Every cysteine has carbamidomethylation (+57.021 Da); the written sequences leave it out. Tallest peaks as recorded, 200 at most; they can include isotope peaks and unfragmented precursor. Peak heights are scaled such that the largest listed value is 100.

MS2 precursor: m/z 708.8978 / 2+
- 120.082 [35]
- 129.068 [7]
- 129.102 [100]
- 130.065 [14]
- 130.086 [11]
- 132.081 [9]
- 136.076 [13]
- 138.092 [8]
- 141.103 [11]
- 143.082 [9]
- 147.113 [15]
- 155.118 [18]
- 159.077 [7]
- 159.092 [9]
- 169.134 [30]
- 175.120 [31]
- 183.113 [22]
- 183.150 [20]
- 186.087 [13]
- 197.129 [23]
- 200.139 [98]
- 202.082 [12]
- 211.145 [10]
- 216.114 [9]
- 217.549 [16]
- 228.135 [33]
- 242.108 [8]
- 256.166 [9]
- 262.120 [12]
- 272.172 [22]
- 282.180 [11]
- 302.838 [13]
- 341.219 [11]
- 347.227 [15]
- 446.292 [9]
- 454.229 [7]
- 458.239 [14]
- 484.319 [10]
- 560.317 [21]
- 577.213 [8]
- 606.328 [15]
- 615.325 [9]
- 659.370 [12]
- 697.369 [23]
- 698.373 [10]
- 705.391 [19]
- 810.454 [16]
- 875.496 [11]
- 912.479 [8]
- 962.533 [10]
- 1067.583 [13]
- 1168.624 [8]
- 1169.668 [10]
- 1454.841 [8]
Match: NLLNSGIVCVSIK
Probability: 99%
Mods: only the fixed ones
Elemental formula: C61H109N17O19S
Precursor mass error: +0.3 ppm
Cleavages seen: 9 of 12
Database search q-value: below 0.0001
Source protein: UPF0597 protein PMI0145 (PMI0145, B4EU83)
Organism: Proteus mirabilis
Precursor neutral mass: 1415.781 Da
Order not shown by the fragments: N1-L2, G6-I7, S11-I12
Peaks accounted for: 147.113 [y(1)], 347.227 [y(3)], 446.292 [y(4)], 606.328 [y(5)], 705.391 [y(6)], 875.496 [y(8)], 962.533 [y(9)], 228.135 [b(2)], 341.219 [b(3)], 129.102 [y(1)-H2O], 130.086 [y(1)-NH3], 200.139 [a(2)]
Probable co-eluting peptide: AAIKPVFNLTGTVLHTNLGR/3 at m/z 708.08, with 143.082 [b(2)], 175.120 [y(1)], 256.166 [b(3)], 560.317 [y(5)], 697.369 [y(6)], 810.454 [y(7)]

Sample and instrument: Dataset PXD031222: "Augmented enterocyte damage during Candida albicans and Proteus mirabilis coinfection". Species in the dataset: Candida albicans and Proteus mirabilis HI4320. Experimental condition: strain: HI4320; medium: KBM cell culture medium; treatment: none (unconditioned medium); time: 5 h. The digesting enzyme was trypsin. The mass spectrometer used for acquisition was Q Exactive HF.